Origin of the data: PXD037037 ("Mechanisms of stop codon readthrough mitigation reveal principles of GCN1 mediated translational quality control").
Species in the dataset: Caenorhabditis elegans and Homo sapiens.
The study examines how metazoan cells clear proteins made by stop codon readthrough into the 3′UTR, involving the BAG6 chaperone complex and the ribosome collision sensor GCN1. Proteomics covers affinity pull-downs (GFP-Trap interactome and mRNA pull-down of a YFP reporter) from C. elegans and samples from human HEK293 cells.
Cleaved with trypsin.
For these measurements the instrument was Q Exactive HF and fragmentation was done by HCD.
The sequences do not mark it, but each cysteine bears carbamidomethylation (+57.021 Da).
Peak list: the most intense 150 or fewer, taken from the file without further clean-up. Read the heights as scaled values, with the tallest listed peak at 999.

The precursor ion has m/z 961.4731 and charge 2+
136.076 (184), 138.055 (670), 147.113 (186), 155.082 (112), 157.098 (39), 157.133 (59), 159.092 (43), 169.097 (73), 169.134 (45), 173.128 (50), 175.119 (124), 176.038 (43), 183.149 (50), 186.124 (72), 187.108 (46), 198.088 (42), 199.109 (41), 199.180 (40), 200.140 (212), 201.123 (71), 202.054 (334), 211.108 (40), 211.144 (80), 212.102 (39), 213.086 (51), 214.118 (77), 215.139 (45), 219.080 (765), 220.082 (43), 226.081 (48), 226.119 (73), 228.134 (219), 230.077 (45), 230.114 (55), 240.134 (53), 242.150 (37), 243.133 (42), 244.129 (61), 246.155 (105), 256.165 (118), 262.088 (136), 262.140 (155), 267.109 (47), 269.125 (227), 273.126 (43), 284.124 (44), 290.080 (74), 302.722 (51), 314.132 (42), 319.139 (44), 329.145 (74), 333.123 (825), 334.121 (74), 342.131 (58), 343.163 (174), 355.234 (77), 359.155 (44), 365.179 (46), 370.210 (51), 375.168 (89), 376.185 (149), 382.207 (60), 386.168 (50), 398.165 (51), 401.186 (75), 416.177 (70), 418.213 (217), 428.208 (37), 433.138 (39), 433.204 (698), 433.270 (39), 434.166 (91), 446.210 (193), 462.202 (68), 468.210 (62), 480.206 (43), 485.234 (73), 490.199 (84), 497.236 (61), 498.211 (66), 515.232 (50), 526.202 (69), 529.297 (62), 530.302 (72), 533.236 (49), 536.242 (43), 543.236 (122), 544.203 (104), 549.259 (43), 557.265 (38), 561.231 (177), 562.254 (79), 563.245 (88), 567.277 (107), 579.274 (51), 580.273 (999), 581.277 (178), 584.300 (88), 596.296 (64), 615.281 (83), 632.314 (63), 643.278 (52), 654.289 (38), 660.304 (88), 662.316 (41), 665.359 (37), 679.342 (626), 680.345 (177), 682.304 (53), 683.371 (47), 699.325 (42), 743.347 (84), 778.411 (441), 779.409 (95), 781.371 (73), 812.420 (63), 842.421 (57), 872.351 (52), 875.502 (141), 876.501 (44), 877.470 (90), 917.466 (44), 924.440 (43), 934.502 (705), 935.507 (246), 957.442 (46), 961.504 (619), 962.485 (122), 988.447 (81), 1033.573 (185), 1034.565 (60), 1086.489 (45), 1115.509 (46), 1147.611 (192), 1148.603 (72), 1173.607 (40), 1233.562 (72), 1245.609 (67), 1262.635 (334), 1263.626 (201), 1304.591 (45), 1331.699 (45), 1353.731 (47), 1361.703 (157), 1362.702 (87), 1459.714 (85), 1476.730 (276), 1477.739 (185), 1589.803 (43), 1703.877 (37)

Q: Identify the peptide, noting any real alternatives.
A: AM(ox)NLDVDNVGVVVFGNDK (confidence 99%)

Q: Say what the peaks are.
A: 147.113 is y1 | 155.082 is b2-64 | 157.098 is internal VG | 186.124 is internal NV-28 | 200.140 is internal NL-28 | 214.118 is internal NV | 219.080 is b2 | 220.082 is b2 13C | 228.134 is internal NL | 230.077 is internal DN | 244.129 is y2-18 | 256.165 is internal VGV | 262.088 is internal M(ox)N | 262.140 is y2 | 269.125 is b3-64 | 319.139 is internal FGN | 329.145 is internal VDN | 333.123 is b3 | 343.163 is internal NLD | 355.234 is internal VGVV | 359.155 is y3-17 | 370.210 is internal NVGV | 375.168 is internal M(ox)NL | 376.185 is y3 | 382.207 is b4-64 | 386.168 is internal DNVG | 416.177 is y4-17 | 418.213 is a4 | 433.204 is y4 | 434.166 is internal FGND | 446.210 is b4 | 490.199 is internal M(ox)NLD | 497.236 is b5-64 | 533.236 is a5 | 544.203 is b5-17 | 561.231 is b5 | 563.245 is y5-17 | 580.273 is y5 | 581.277 is y5 13C | 643.278 is b6-17 | 660.304 is b6 | 662.316 is y6-17 | 679.342 is y6 | 680.345 is y6 13C | 778.411 is y7 | 779.409 is y7 13C | 872.351 is b8-17 | 877.470 is y8 | 917.466 is y9-17 | 924.440 is b9-64 | 934.502 is y9 | 935.507 is y9 13C | 988.447 is b9 | 1033.573 is y10 | 1147.611 is y11 | 1245.609 is y12-17 | 1262.635 is y12 | 1361.703 is y13 | 1362.702 is y13 13C | 1459.714 is y14-17 | 1476.730 is y14 | 1477.739 is y14 13C | 1589.803 is y15 | 1703.877 is y16

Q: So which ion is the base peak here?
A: Peak at m/z 580.273, assigned y5: the last 5 residues (FGNDK), charge 1+.

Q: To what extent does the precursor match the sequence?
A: That is an error of +3.4 ppm, since the calculated m/z is 961.4698.